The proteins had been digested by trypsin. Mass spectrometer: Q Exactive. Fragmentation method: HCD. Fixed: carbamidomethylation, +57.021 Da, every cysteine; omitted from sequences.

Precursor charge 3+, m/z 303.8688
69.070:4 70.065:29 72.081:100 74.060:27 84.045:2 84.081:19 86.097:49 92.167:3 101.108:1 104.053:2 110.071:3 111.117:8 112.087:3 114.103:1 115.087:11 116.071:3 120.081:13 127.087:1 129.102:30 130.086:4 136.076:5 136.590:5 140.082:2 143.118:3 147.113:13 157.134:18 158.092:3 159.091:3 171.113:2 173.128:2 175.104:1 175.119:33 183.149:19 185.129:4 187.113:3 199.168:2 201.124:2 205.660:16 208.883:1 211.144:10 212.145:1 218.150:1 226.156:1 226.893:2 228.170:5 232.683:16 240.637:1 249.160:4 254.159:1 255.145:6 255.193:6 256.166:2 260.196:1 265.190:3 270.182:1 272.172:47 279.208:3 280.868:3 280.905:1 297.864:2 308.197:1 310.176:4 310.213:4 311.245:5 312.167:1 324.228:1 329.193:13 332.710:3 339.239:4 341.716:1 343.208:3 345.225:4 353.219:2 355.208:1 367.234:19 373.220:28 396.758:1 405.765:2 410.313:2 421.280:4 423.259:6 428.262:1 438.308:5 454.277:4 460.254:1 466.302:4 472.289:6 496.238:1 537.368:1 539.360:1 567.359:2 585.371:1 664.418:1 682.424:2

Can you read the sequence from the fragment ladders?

The precursor appears at m/z 303.8688 with charge 3+; its neutral mass is 908.585 Da.

Here is the y series, read from the C-terminus and starting from water plus a proton (19.018):
y1 175.119: +156.101 = R
y2 272.172: +97.053 = P
y3 373.220: +101.048 = T
y4 472.289: +99.069 = V
y5 585.371: +113.082 = L/I
y6 682.424: +97.053 = P
Remainder from the last y ion to MH+: 227.17 = a gap (could be K + V, in either order)

b ions in order from the N-terminus, measured from a proton (1.007):
b2 228.170: +227.163 = a gap (could be K + V, in either order)
b4 438.308: +210.138 = a gap (could be L/I + P, in either order)

What the steps support is <gap 227.163>PLVTPR; they leave the rest open. Mass does not tell L from I, so L stands for either.

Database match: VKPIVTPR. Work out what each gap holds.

227.163 Da is VK, whose residues add up to 227.163.
Calculated mass 908.581 Da; observed 908.585 Da.

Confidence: 0.99
Ions assigned: 72.081 = imm(V); 86.097 = imm(L/I); 272.172 = y2; 175.119 = y1; 70.065 = imm(P); 373.220 = y3; 74.060 = imm(T); 84.081 = imm(K-17); 211.144 = b2-17; 472.289 = y4; 255.145 = y2-17; 438.308 = b4; 228.170 = b2; 136.590 = y2^2; 421.280 = b4-17; 310.213 = internal PIV; 454.277 = y4-18; 339.239 = internal KPI; 332.710 = y6-18^2; 187.113 = y3^2; 158.092 = y1-17; 112.087 = imm(R-17); 410.313 = a4; 682.424 = y6; 173.128 = internal VT-28; 201.124 = internal VT; 297.864 = prec-18^3; 405.765 = y7^2; 567.359 = y5-18; 341.716 = y6^2; 355.208 = y3-18; 396.758 = y7-18^2; 226.156 = internal KP; 585.371 = y5; 101.108 = imm(K); 308.197 = b3-17; 254.159 = y2-18; 664.418 = y6-18